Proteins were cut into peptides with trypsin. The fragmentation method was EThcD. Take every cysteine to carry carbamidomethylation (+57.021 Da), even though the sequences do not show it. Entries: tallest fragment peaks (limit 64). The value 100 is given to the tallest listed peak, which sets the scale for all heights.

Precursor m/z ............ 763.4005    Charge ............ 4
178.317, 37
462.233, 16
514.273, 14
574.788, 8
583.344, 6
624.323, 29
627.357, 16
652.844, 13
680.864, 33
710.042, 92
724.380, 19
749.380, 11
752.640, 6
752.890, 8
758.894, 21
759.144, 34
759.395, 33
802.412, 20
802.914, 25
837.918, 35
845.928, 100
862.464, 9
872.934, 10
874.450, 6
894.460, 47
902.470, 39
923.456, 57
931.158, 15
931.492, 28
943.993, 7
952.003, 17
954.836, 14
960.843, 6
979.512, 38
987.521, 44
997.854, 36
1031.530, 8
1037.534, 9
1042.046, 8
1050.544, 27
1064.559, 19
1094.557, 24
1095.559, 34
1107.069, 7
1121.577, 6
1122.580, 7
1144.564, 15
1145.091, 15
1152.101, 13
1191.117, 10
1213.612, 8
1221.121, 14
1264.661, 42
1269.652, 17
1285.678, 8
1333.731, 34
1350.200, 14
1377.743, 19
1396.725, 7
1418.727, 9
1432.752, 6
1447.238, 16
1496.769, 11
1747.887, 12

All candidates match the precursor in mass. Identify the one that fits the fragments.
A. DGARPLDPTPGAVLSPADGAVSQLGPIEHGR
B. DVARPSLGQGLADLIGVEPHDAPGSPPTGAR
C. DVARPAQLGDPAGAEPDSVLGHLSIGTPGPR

Candidate A: DGARPLDPTPGAVLSPADGAVSQLGPIEHGR. Count the b, y, c and z ions that match: 38 for A, 3 for B and 5 for C.

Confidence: 0.98
Ions assigned: y17^2 845.93, y22^3 710.04, b9 923.46, y20^2 987.52, c13 1264.66, y18^2 902.47, z17^2 837.92, p-NH3^4 759.14, c23^2 1095.56, b14^2 680.86, p-NH3^4 M+1 759.40, b13^2 624.32, z28^3 M+1 931.49, y16^2 M+1 802.91, c11 1094.56, p-H2O^4 758.89, y16^2 802.41, c14 1377.74, y22^2 1064.56, b15^2 724.38, y19^2 952.00, z26^2 1269.65, c6 627.36, c30^2 1447.24, b9^2 462.23, z28^3 931.16, c28^2 1350.20, z29^3 954.84, c5 514.27, y25^2 1221.12, z13^2 652.84, c24^2 1152.10, c18 1747.89, z7 749.38, c29^2 1418.73, c10 1037.53, z8 862.46, c27^2 1285.68, c22^2 1031.53, b12^2 574.79, z23^2 1107.07, z19^2 943.99, c18^2 874.45